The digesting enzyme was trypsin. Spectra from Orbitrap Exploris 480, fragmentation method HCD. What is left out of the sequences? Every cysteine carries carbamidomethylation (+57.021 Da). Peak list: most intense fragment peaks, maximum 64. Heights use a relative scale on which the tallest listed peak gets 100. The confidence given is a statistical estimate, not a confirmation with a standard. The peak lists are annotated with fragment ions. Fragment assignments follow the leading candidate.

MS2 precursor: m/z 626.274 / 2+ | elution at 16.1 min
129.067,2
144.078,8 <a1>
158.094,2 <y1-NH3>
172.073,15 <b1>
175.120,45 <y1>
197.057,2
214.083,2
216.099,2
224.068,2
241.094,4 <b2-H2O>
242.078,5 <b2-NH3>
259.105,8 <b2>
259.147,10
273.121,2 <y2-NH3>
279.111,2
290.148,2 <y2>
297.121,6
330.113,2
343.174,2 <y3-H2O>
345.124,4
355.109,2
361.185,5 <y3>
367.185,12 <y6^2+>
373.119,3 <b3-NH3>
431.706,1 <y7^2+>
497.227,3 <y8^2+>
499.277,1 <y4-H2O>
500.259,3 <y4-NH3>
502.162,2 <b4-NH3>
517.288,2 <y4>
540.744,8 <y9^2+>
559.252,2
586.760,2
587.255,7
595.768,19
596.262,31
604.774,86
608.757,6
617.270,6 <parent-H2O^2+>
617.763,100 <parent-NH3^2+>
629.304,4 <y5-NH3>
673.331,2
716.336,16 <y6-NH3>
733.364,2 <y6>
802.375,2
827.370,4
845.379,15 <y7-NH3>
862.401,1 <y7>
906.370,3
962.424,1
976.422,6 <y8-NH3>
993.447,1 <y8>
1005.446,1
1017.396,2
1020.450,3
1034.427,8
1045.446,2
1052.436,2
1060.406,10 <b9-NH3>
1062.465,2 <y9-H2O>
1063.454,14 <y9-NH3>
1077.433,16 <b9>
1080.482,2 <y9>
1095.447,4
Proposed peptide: [Carbamyl]-QSMESERADR
Match probability: 80%
Observed mass: 1250.533 Da